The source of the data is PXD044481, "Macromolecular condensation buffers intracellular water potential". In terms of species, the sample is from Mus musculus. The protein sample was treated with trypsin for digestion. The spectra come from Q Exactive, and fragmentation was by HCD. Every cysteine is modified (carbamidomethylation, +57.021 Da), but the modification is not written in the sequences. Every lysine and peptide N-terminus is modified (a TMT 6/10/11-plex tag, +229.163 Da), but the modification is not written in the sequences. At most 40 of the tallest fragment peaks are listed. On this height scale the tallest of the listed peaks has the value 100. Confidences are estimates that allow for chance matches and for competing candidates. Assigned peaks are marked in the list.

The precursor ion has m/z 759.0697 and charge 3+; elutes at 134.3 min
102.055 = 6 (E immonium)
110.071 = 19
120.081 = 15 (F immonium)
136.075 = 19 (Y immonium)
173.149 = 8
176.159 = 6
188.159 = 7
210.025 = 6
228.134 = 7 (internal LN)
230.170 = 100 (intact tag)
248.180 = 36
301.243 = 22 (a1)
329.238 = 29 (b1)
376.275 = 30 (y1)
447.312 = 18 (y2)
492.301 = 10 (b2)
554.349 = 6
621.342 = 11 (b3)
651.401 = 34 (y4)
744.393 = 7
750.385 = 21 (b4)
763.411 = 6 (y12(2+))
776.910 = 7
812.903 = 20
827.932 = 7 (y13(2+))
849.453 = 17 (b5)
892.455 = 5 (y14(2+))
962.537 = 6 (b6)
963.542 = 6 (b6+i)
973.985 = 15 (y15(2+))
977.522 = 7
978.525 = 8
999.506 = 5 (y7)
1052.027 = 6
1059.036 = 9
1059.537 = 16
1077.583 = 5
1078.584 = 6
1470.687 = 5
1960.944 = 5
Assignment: VYEEVLNVTPNDGFAK plus a sodium ion in place of a proton (+21.982 Da), site not determined
Chance of being right: 90%
Other candidates: none
Organism: Mus musculus; Neutral mass: 2274.187 Da